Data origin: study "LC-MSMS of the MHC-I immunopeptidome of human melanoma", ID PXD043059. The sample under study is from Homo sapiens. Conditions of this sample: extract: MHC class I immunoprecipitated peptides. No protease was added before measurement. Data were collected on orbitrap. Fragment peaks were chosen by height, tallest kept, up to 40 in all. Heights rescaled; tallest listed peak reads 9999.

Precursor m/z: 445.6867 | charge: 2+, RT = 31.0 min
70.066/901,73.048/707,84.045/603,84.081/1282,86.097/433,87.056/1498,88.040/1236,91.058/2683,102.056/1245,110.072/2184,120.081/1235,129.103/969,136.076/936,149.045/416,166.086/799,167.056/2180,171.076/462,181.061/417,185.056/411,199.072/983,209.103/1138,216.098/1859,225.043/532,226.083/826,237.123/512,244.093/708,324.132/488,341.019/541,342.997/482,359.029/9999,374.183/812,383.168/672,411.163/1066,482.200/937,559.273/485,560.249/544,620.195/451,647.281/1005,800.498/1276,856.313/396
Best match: NESDAHAF
Estimated probability: 99%
Mods: none; Molecular formula: C37H51N11O15; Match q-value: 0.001; From protein: Myeloid leukemia factor 1 (MLF1, P58340); Location: 188-195
Peak labels: H immonium = 110.07, a2 = 216.10, a1 = 87.06, E immonium = 102.06, D immonium = 88.04, F immonium = 120.08, SDAH internal = 411.16, y6 = 647.28, b2-H2O = 226.08, y3 = 374.18, y1 = 166.09, b2 = 244.09, E-H2O immonium = 84.05, y5 = 560.25, y2 = 237.12, DAH internal = 324.13